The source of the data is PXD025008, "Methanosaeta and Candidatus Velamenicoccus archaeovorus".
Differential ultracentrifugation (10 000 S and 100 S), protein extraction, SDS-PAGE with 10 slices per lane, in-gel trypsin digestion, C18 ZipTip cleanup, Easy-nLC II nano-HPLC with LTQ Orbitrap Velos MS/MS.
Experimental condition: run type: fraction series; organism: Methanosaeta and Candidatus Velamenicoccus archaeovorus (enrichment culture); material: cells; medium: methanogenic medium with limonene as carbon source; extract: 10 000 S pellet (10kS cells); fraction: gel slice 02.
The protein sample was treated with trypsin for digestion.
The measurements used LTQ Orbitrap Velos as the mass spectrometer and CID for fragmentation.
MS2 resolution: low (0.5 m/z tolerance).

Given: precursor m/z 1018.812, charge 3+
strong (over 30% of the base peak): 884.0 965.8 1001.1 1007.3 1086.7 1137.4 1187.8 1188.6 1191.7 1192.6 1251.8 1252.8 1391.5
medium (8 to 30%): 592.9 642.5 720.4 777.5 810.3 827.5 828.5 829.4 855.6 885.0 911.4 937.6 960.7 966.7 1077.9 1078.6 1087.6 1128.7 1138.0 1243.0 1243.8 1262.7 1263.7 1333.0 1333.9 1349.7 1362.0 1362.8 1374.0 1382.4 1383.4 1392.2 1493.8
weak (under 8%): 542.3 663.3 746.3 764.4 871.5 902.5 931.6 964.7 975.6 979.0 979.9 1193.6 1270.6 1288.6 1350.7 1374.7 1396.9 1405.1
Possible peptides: {"TGSSGYQTTQNYGGVNGVVTPDRYYDVR": "99%"}
Mods: none | Chemical formula: C131H196N38O47 | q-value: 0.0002 | Stretches of unproven order: T1-S3, Q10-N11, G14-V15, G17-V18, P21-D22, R23-Y25, V27-R28
Annotated peaks: 542.3 y8++; 592.9 y9++; 642.5 y10++; 663.3 b7-H2O; 720.4 y12++; 764.4 b8-H2O; 777.5 y13++; 855.6 y15++; 871.5 y6; 884.0 y16++; 965.8 y17++; 1086.7 y19++; 1137.4 y20++; 1187.8 y21++; 1251.8 y22++; 1270.6 b12-H2O; 1288.6 b12; 1333.0 y23++; 1333.9 b25++; 1362.0 y24++; 1391.5 b26++; 1405.1 y25++